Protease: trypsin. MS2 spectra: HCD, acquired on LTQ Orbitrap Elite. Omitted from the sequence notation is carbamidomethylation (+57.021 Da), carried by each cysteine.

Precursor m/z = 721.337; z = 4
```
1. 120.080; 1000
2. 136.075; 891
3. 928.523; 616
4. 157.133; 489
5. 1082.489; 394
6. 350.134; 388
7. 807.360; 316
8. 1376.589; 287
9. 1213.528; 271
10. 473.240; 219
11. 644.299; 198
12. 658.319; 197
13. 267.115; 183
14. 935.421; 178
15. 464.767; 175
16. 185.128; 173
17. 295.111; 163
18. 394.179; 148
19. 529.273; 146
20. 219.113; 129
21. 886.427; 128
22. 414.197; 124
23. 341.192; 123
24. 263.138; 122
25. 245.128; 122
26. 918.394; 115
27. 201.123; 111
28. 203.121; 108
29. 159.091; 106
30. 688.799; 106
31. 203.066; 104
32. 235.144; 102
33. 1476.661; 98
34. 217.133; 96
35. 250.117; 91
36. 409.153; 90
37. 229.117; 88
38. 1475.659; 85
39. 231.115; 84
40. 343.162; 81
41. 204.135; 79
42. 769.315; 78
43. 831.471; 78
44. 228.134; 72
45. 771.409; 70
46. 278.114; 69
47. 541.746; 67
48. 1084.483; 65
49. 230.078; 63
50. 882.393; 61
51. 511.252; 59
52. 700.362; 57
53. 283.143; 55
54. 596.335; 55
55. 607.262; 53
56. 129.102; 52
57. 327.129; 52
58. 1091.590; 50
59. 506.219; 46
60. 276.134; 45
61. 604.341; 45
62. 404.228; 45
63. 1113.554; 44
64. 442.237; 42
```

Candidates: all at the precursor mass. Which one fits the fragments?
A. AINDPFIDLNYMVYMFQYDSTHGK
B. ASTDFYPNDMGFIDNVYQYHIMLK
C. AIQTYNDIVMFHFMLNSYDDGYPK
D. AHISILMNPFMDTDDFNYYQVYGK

A, which is AINDPFIDLNYMVYMFQYDSTHGK. Ion matches (b and y): 21 for A, 0 for B, 1 for C and 1 for D.

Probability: 0.99
Annotated peaks: 120.080 -> immonium F | 129.102 -> y1-H2O+ | 136.075 -> immonium Y | 157.133 -> a2+ | 185.128 -> b2+ | 201.123 -> int ID-CO | 203.066 -> int DS | 203.121 -> int MV-CO | 204.135 -> y2+ | 217.133 -> int PF-CO | 228.134 -> int IN | 229.117 -> int ID | 230.078 -> int ND | 231.115 -> int MV | 235.144 -> int VY-CO | 245.128 -> int PF | 250.117 -> int NY-CO | 263.138 -> int VY | 267.115 -> int YM-CO | 276.134 -> int FQ | 278.114 -> int NY | 295.111 -> int YM | 327.129 -> int NDP | 341.192 -> y3+ | 343.162 -> int IND | 394.179 -> int YMV | 409.153 -> int NYM | 414.197 -> b4+ | 442.237 -> y4+ | 473.240 -> int DPFI | 506.219 -> int DLNY | 511.252 -> b5+ | 529.273 -> y5+ | 541.746 -> y9++ | 607.262 -> y10++ | 644.299 -> y6+ | 658.319 -> b6+ | 688.799 -> y11++ | 700.362 -> int PFIDLN | 771.409 -> b7+ | 807.360 -> y7+ | 886.427 -> b8+ | 918.394 -> y8-NH3+ | 935.421 -> y8+ | 1082.489 -> y9+ | 1113.554 -> b10+ | 1213.528 -> y10+ | 1376.589 -> y11+ | 1475.659 -> y12+ | 1476.661 -> y12+ iso1